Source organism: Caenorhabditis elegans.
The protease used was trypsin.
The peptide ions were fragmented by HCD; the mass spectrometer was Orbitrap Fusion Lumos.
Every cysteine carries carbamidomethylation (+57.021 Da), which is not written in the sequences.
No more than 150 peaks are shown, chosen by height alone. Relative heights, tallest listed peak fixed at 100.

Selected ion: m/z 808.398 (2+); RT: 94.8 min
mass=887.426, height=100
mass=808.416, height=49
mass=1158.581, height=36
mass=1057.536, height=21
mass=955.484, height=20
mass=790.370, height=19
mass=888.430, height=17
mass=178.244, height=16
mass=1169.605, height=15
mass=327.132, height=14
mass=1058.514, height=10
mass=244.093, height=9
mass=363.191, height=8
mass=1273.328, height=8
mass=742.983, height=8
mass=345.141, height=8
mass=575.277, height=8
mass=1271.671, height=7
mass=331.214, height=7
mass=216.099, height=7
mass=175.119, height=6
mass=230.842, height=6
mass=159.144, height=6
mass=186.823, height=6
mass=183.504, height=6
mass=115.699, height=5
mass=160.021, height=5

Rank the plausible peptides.
DQTLTGIPTENDVGR - 0.99

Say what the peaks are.
  175.119 y1
  331.214 y3
  790.370 y7
  887.426 y8
  1057.536 y10
  1158.581 y11
  1271.671 y12
  244.093 b2
  345.141 b3
  327.132 b3-H2O
  216.099 a2
  888.430 y8 isotope

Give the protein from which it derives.
Dystroglycan 1 (dgn-1, Q22629), residues 55 to 69.

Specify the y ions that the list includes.
y1, y3, y7, y8, y10, y11 and y12.